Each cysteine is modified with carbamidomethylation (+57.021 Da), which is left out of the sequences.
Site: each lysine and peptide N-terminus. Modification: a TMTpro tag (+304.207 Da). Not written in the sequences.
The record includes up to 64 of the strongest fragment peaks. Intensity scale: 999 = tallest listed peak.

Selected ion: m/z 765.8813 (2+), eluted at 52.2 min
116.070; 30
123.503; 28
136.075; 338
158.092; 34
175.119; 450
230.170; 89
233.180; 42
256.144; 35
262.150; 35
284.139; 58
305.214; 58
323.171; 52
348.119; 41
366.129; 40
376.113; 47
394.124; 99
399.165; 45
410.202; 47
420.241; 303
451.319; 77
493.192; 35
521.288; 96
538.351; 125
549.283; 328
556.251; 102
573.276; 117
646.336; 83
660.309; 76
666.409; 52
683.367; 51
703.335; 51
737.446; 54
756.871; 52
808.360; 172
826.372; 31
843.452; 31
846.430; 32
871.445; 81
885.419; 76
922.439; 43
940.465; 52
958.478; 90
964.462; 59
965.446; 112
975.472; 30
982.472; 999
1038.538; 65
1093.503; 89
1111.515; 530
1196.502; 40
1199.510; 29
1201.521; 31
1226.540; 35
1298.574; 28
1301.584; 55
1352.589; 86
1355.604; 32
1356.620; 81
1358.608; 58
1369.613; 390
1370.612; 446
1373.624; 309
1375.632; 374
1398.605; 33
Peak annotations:
y8 982.472
y9 1111.515
y1 175.119
b2 549.283
b1 420.241
y4 573.276
y8-NH3 965.446
y4-NH3 556.251
a2 521.288
b6 958.478
y9-H2O 1093.503
b3 646.336
b5 871.445
y5 660.309
y7 885.419
y8-H2O 964.462
PW internal 284.139
intact tag 305.214
precursor-H2O++ 756.871
PPQ internal 323.171
b6-H2O 940.465
PPQS internal 410.202
PWD internal 399.165
PW-CO internal 256.144
y1-NH3 158.092
a5 843.452
Proposed peptide: DEPPQSPWDR
ID confidence: 0.99
Precursor error: +3.0 ppm
Matched intensity: 53%
Source protein: Apolipoprotein A-I (APOA1, P02647)
Position in protein: 25-34
Cleavage: one end was not made by the enzyme

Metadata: The material is from Homo sapiens. Proteolysis: trypsin. Instrument: Orbitrap Exploris 480; fragmentation: HCD.